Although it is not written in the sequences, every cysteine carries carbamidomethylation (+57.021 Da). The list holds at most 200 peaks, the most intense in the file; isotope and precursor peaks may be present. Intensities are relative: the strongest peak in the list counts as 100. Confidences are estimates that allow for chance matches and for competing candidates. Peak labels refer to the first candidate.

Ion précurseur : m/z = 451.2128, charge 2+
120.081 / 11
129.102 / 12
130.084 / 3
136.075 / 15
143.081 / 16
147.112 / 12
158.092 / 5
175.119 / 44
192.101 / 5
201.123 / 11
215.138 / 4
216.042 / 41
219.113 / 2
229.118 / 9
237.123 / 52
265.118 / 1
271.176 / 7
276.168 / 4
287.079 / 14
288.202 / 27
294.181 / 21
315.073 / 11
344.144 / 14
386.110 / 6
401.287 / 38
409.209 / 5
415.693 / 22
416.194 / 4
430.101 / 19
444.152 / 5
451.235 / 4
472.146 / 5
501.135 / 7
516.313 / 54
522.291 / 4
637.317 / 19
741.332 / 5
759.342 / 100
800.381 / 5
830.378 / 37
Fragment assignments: y1 +R (175.119); y2 +L (288.202); y3 +I (401.287); y4 +D (516.313); y5 +Y(ph) (759.342); y6 +A (830.378); y6++ (415.693); b2 +AA (143.081); b3 +Y(ph) (386.110); b4 +D (501.135); y1-NH3 (158.092); y2-NH3 (271.176); y5-H2O (741.332); int. DI-CO (201.123); int. DI (229.118); int. AY(ph)-CO (287.079); int. AY(ph) (315.073); int. AY(ph)D (430.101); int. Y(ph)DI (472.146); Y immonium (136.075); Y(ph) immonium (216.042); y6++ iso1 (416.194)
Proposed peptide: AAY(ph)DILR, 99%
Modifications: phosphorylation on Y3
Molecular formula: C37H61N10O14P
Precursor error: +0.5 ppm
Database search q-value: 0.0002
Protein: XIAP-associated factor 1 (XAF1, Q6GPH4)
Neutral mass: 900.411 Da
Residues the ladder does not order: none

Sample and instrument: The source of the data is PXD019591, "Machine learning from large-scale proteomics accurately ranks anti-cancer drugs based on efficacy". The sample derives from Homo sapiens. Recorded for this sample: material: cancer cell line. Proteolytic enzyme: trypsin. For these measurements the instrument was Q Exactive Plus.